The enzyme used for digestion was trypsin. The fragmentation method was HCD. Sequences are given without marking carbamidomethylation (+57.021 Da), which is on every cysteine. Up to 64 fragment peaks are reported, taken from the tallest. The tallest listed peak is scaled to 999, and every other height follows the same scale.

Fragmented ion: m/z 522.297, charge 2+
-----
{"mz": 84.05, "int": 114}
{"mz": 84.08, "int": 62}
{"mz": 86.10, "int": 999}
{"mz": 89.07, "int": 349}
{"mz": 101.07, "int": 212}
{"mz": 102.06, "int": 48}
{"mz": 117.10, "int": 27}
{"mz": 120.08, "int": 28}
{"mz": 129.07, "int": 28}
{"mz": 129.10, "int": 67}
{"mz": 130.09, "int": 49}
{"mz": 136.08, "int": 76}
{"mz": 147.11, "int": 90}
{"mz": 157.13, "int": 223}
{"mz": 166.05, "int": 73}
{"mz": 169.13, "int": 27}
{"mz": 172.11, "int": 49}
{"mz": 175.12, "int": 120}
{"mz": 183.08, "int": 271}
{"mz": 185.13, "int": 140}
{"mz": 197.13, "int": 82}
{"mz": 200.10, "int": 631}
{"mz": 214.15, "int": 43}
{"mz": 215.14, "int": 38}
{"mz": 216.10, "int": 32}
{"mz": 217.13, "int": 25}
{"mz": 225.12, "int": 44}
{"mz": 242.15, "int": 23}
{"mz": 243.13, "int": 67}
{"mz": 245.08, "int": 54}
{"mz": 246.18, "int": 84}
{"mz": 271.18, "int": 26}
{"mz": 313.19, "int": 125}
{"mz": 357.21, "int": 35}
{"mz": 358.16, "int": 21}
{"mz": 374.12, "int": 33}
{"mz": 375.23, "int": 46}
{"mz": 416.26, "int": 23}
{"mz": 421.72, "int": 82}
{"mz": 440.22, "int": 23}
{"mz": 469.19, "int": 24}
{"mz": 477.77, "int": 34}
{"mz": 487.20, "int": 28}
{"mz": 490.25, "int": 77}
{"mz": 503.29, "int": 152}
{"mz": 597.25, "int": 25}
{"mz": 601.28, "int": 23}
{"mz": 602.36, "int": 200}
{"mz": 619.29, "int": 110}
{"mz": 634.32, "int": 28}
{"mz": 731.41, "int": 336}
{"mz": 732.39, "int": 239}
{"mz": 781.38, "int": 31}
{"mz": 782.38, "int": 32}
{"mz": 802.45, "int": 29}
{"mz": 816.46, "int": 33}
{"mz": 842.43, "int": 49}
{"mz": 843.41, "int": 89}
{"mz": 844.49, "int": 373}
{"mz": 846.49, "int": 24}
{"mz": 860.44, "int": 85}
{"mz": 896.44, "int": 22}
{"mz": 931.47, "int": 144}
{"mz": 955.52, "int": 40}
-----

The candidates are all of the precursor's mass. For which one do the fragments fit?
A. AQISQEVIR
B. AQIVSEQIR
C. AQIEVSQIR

C fits best.

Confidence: 0.99
Identified fragments: {"86.10": "imm. L/I", "200.10": "b(2)", "844.49": "y(7)", "731.41": "y(6)", "183.08": "b(2)-NH3", "101.07": "imm. Q", "602.36": "y(5)", "503.29": "y(4)", "313.19": "b(3)", "175.12": "y(1)", "84.05": "imm. E-H2O", "243.13": "int. IE", "172.11": "a(2)", "102.06": "imm. E", "225.12": "int. IE-H2O", "214.15": "int. QI-CO", "955.52": "y(8)-NH3", "215.14": "int. IE-CO", "477.77": "y(8)-H2O²⁺", "216.10": "int. SQ", "271.18": "y(2)-NH3", "242.15": "int. QI", "416.26": "y(3)"}